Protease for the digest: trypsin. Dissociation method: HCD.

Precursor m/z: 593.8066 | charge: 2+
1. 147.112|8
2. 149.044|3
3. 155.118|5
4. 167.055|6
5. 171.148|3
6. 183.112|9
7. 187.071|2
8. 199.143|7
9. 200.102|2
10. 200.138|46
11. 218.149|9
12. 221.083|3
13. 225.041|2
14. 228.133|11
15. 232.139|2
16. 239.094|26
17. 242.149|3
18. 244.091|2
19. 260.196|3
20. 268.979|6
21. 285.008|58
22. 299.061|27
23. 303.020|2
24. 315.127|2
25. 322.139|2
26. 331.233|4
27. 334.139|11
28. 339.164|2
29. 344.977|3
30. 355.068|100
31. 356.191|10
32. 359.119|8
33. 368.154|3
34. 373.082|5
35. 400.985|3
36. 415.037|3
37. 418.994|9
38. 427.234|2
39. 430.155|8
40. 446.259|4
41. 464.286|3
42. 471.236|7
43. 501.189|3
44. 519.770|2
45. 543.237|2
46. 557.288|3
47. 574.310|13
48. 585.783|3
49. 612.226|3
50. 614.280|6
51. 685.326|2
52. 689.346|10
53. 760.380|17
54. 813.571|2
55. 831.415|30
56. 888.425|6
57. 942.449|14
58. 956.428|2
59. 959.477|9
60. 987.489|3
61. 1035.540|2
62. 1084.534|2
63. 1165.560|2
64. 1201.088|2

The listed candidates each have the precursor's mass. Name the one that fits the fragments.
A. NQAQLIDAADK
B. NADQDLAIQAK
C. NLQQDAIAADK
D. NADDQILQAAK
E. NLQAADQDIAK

Option: E; peptide: NLQAADQDIAK.

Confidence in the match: confident
Labelled peaks:
147.112	y1
200.138	a2
218.149	y2
228.133	b2
315.127	int(ADQ)
331.233	y3
339.164	b3-NH3
356.191	b3
359.119	int(DQD)
430.155	int(ADQD)
446.259	y4
471.236	y9-H2O^2
557.288	y5-NH3
574.310	y5
689.346	y6
760.380	y7
831.415	y8
942.449	y9-NH3
959.477	y9